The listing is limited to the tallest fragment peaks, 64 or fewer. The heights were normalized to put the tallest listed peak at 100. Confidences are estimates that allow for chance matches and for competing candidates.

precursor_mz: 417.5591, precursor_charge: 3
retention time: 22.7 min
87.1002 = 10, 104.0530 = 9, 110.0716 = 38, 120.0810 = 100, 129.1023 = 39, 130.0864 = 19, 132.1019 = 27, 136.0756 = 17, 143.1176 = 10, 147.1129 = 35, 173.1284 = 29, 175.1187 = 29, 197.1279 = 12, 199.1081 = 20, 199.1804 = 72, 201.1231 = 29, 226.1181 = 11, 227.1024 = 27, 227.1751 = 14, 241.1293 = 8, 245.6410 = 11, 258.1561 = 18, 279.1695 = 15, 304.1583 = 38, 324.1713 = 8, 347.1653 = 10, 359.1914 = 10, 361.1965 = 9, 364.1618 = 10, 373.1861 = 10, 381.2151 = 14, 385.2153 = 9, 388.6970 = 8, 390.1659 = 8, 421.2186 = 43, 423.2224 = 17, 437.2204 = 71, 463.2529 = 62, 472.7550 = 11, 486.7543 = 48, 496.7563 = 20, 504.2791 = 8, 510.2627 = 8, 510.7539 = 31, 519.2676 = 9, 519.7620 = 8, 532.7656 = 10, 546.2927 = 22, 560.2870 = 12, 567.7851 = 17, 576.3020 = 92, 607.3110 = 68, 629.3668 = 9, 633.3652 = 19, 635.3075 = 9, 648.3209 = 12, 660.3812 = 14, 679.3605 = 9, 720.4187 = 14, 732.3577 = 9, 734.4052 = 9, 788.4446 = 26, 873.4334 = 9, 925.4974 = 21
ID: VPEHQRPQFL
Est. probability: 99%
Modifications: none | Molecular formula: C57H87N17O15 | Precursor error: -1.0 ppm | Explained intensity: 36% | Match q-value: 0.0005 | Measured neutral mass: 1249.655 Da | Cleavage: one end was not made by the enzyme | Order not fixed by the main ion series: P7-Q8
Annotated peaks:
120.0810: imm(F)
576.3020: y9++
463.2529: y7++
486.7543: b8++
110.0716: imm(H)
132.1019: y1
788.4446: y6
925.4974: y7
567.7851: y9-NH3++
279.1695: y2
660.3812: y5
648.3209: internal-PEHQR
197.1279: b2
560.2870: b9++
364.1618: internal-PEH
373.1861: internal-PQF
504.2791: y4

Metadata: This sample is of Psylliodes chrysocephalus origin. Sample details: material: whole body, adult females (pool of 4). Proteolysis: trypsin. The instrument was Q Exactive, and the fragmentation method was HCD.